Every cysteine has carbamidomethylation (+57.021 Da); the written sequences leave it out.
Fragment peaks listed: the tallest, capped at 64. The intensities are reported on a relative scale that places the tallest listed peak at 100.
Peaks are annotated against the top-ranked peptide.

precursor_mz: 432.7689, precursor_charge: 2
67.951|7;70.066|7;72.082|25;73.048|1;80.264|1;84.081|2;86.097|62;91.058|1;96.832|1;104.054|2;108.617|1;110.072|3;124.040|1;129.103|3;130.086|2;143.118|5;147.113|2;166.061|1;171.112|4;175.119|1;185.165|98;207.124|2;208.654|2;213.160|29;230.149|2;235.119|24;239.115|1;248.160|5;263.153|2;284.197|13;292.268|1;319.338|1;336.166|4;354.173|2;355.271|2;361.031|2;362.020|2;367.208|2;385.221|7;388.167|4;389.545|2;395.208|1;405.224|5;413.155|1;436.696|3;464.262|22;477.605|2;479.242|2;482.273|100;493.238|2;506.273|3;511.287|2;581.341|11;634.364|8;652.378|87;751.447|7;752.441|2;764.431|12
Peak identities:
mz,ion
70.07,imm(P)
72.08,imm(V)
84.08,imm(K-NH3)
86.10,imm(L/I)
110.07,imm(H)
129.10,y1-H2O
130.09,y1-NH3
143.12,int VA-CO
147.11,y1
171.11,int VA
185.17,a2
207.12,int PH-CO
213.16,b2
230.15,y2-H2O
235.12,int PH
239.12,int HT
248.16,y2
284.20,b3
336.17,int PHT
367.21,y3-H2O
385.22,y3
405.22,int AVPH
464.26,y4-H2O
482.27,y4
581.34,y5
634.36,y6-H2O
652.38,y6
751.45,y7
Possible identities:
- LVAVPHTK [0.99]
Mods: none
Monoisotopic mass: 863.5229 Da
Mass error: +0.4 ppm
Share of listed intensity explained: 89%
Backbone bonds with an ion: 7 of 7
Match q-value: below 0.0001
Neutral mass: 863.523 Da
Residues whose order the peaks leave open: none

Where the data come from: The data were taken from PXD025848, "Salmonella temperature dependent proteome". Organism(s): Salmonella enterica subsp. enterica serovar Typhimurium str. 14028S. For digestion, trypsin was used. Instrument = Q Exactive.